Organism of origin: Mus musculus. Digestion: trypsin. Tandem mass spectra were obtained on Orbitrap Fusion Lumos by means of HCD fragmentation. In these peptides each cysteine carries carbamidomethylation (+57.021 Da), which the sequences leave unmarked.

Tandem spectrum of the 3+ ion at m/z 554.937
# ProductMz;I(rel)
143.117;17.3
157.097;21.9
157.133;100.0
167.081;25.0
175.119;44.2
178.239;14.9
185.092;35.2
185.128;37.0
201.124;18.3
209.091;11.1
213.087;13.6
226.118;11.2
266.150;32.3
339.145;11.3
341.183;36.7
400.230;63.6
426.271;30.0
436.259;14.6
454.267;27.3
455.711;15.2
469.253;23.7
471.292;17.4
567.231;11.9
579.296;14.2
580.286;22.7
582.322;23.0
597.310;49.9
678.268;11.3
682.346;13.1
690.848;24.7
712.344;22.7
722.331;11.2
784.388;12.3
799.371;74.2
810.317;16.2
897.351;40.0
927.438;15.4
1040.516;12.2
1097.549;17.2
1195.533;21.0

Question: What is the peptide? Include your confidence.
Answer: ALPSVGLQSDQS(ph)PQR
Match confidence: 99%

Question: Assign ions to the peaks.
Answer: 157.097 -> internal VG, 157.133 -> a(2), 167.081 -> internal PS-H2O, 175.119 -> y(1), 185.092 -> internal PS, 185.128 -> b(2), 226.118 -> internal PQ, 339.145 -> y(5)-H2O++, 341.183 -> internal PSVG, 400.230 -> y(3), 454.267 -> internal PSVGL, 469.253 -> y(4)-H3PO4, 567.231 -> y(4), 597.310 -> y(5)-H3PO4, 678.268 -> y(5)-NH3, 690.848 -> y(13)-H3PO4++, 712.344 -> y(6)-H3PO4, 799.371 -> y(7)-H3PO4, 810.317 -> y(6), 897.351 -> y(7), 927.438 -> y(8)-H3PO4, 1040.516 -> y(9)-H3PO4, 1097.549 -> y(10)-H3PO4, 1195.533 -> y(10)

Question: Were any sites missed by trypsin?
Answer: No, none.

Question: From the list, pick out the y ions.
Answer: y1, y3, y4, y6, y7 and y10.